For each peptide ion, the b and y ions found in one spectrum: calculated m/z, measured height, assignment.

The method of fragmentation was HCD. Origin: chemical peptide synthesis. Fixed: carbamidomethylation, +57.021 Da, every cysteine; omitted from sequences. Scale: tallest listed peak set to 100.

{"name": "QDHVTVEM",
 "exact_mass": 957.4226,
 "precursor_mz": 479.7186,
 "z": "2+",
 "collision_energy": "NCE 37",
 "peak_list": [[150.058, 100, "y1"], [381.152, 43, "b3"], [480.220, 21, "b4"], [581.268, 22, "b5"], [680.336, 6, "b6"]]}

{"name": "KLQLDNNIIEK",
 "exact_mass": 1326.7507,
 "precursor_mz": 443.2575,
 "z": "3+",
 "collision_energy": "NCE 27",
 "peak_list": [[147.113, 38, "y1"], [242.186, 8, "b2"], [251.665, 3, "y4++"], [276.155, 35, "y2"], [299.682, 2, "b5++"], [356.703, 1, "b6++"], [370.245, 33, "b3"], [389.239, 100, "y3"], [413.725, 12, "b7++"], [470.267, 3, "b8++"], [483.329, 16, "b4"], [502.324, 22, "y4"], [598.356, 16, "b5"], [616.366, 9, "y5"], [712.399, 15, "b6"], [730.409, 7, "y6"], [826.442, 40, "b7"], [845.436, 3, "y7"], [939.526, 3, "b8"]]}

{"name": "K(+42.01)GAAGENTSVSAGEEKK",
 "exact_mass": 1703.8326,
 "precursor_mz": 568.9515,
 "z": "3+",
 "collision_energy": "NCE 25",
 "peak_list": [[147.113, 6, "y1"], [228.134, 26, "b2"], [275.208, 13, "y2"], [299.171, 41, "b3"], [331.179, 4, "y6++"], [335.661, 5, "b7++"], [370.208, 17, "b4"], [374.695, 19, "y7++"], [386.185, 25, "b8++"], [404.250, 5, "y3"], [424.230, 15, "y8++"], [427.230, 4, "b5"], [429.701, 6, "b9++"], [467.746, 13, "y9++"], [479.235, 2, "b10++"], [518.269, 8, "y10++"], [522.751, 10, "b11++"], [556.273, 13, "b6"], [575.291, 14, "y11++"], [590.314, 33, "y5"], [639.812, 4, "y12++"], [651.302, 2, "b14++"], [661.352, 27, "y6"], [668.323, 58, "y13++"], [670.315, 14, "b7"], [703.842, 77, "y14++"], [739.360, 66, "y15++"], [748.384, 100, "y7"], [767.871, 86, "y16++"], [771.363, 10, "b8"], [847.452, 36, "y8"], [858.395, 17, "b9"], [934.484, 28, "y9"], [957.464, 6, "b10"], [1035.532, 2, "y10"], [1430.639, 1, "b15"]]}

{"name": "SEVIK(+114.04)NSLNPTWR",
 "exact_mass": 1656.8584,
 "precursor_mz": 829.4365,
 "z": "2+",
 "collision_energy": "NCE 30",
 "peak_list": [[175.119, 13, "y1"], [217.082, 54, "b2"], [316.150, 72, "b3"], [361.198, 10, "y2"], [429.234, 11, "b4"], [462.246, 4, "y3"], [559.299, 89, "y4"], [615.323, 24, "y9++"], [671.372, 17, "b5"], [671.865, 19, "y10++"], [673.342, 39, "y5"], [721.399, 9, "y11++"], [785.415, 5, "b6"], [786.426, 21, "y6"], [872.447, 4, "b7"], [873.458, 42, "y7"], [985.531, 5, "b8"], [987.501, 100, "y8"], [1099.574, 8, "b9"], [1229.639, 54, "y9"], [1342.723, 15, "y10"], [1441.791, 2, "y11"]]}

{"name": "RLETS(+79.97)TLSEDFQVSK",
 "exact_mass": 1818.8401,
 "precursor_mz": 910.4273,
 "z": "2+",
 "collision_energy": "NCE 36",
 "peak_list": [[147.113, 31, "y1"], [234.145, 100, "y2"], [270.192, 9, "b2"], [333.213, 39, "y3"], [399.235, 25, "b3"], [461.272, 10, "y4"], [500.283, 13, "b4"], [608.340, 21, "y5"], [723.367, 8, "y6"], [881.413, 17, "b7"], [1097.487, 15, "b9"], [1212.514, 47, "b10"], [1359.583, 8, "b11"], [1487.641, 7, "b12"]]}

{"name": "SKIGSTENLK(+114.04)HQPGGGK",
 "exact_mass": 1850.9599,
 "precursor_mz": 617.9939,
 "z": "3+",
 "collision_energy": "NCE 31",
 "peak_list": [[147.113, 2, "y1"], [204.134, 2, "y2"], [216.134, 41, "b2"], [261.156, 2, "y3"], [318.177, 3, "y4"], [329.218, 16, "b3"], [340.677, 2, "y7++"], [386.240, 2, "b4"], [415.230, 29, "y5"], [461.746, 2, "y8++"], [543.289, 4, "y6"], [575.310, 3, "y10++"], [639.831, 4, "y11++"], [655.347, 2, "b11++"], [680.347, 13, "y7"], [690.355, 8, "y12++"], [719.376, 5, "b12++"], [733.871, 10, "y13++"], [762.382, 85, "y14++"], [817.405, 2, "b8"], [818.924, 100, "y15++"], [922.485, 5, "y8"], [1035.569, 2, "y9"], [1149.612, 3, "y10"]]}

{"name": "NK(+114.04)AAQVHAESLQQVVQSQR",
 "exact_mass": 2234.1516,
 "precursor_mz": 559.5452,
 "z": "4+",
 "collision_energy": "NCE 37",
 "peak_list": [[175.119, 14, "y1"], [303.178, 4, "y2"], [309.172, 2, "y5++"], [312.167, 4, "b8+++"], [357.188, 24, "b2"], [390.210, 24, "y3"], [428.225, 10, "b3"], [432.228, 3, "b7++"], [467.746, 3, "b8++"], [499.262, 2, "b4"], [507.259, 6, "b13+++"], [518.268, 64, "y4"], [532.268, 10, "b9++"], [575.784, 32, "b10++"], [617.337, 100, "y5"], [627.321, 3, "b5"], [632.326, 16, "b11++"], [696.355, 11, "b12++"], [716.405, 31, "y6"], [726.389, 7, "b6"], [760.384, 4, "b13++"], [844.464, 14, "y7"], [863.448, 4, "b7"], [934.485, 3, "b8"], [1063.528, 3, "b9"], [1150.560, 2, "b10"], [1263.644, 4, "b11"], [1391.703, 2, "b12"]]}

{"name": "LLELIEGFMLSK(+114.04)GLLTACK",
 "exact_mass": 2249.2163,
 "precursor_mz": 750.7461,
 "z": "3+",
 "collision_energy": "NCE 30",
 "peak_list": [[147.113, 12, "y1"], [227.175, 100, "b2"], [307.143, 33, "y2"], [356.218, 84, "b3"], [378.181, 27, "y3"], [469.302, 30, "b4"], [479.228, 53, "y4"], [502.781, 7, "y8++"], [546.298, 15, "y9++"], [582.386, 5, "b5"], [592.312, 36, "y5"], [602.840, 14, "y10++"], [668.360, 14, "y11++"], [705.396, 12, "y6"], [741.894, 10, "y12++"], [762.418, 70, "y7"], [770.405, 28, "y13++"], [834.926, 45, "y14++"], [891.468, 45, "y15++"], [915.519, 4, "b8"], [948.010, 24, "y16++"], [1004.556, 26, "y8"], [1012.531, 31, "y17++"], [1046.559, 4, "b9"], [1069.073, 8, "y18++"], [1091.588, 61, "y9"], [1204.672, 29, "y10"], [1335.712, 19, "y11"], [1482.781, 6, "y12"], [1539.802, 14, "y13"], [1668.845, 6, "y14"]]}